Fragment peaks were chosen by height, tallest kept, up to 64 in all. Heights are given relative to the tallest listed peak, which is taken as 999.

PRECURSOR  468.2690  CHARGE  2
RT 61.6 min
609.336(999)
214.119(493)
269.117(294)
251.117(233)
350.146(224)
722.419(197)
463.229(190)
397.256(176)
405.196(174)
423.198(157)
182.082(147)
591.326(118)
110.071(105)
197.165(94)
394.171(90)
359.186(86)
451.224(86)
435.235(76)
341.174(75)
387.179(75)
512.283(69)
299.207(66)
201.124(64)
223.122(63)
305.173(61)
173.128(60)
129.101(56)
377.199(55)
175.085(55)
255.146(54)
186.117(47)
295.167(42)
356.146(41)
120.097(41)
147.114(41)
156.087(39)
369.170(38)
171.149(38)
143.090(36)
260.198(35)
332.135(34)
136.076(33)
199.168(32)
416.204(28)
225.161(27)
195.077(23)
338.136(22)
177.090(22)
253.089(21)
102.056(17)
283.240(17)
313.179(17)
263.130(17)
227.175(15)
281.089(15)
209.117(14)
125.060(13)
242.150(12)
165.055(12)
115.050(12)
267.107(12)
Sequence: GGVIPDHLK
Posterior probability: 99%
Competing matches: none in contention
Modified residues: none | Calculated mass: 934.5236 Da | Explained intensity: 50% | Bond coverage: 7 of 8 | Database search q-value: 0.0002 | Precursor neutral mass: 934.523 Da | Specificity: one end was not made by the enzyme
Assigned peaks:
609.336(999) "y5+"
214.119(493) "b3+"
269.117(294) "n/a"
251.117(233) "n/a"
350.146(224) "int. PDH"
722.419(197) "y6+"
463.229(190) "int. IPDH"
397.256(176) "y3+"
405.196(174) "n/a"
423.198(157) "n/a"
182.082(147) "n/a"
591.326(118) "y5-H2O+"
110.071(105) "imm. H"
197.165(94) "n/a"
394.171(90) "n/a"
359.186(86) "n/a"
451.224(86) "n/a"
435.235(76) "n/a"
341.174(75) "n/a"
387.179(75) "n/a"
512.283(69) "y4+"
299.207(66) "n/a"
201.124(64) "n/a"
223.122(63) "n/a"
305.173(61) "y5++"
173.128(60) "n/a"
129.101(56) "y1-H2O+"
377.199(55) "n/a"
175.085(55) "n/a"
255.146(54) "n/a"
186.117(47) "n/a"
295.167(42) "n/a"
356.146(41) "n/a"
120.097(41) "n/a"
147.114(41) "y1+"
156.087(39) "n/a"
369.170(38) "n/a"
171.149(38) "n/a"
143.090(36) "n/a"
260.198(35) "y2+"
332.135(34) "n/a"
136.076(33) "n/a"
199.168(32) "n/a"
416.204(28) "n/a"
225.161(27) "n/a"
195.077(23) "n/a"
338.136(22) "n/a"
177.090(22) "n/a"
253.089(21) "n/a"
102.056(17) "n/a"
283.240(17) "n/a"
313.179(17) "n/a"
263.130(17) "n/a"
227.175(15) "n/a"
281.089(15) "n/a"
209.117(14) "n/a"
125.060(13) "n/a"
242.150(12) "n/a"
165.055(12) "n/a"
115.050(12) "b2+"
267.107(12) "n/a"

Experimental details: Digested with trypsin.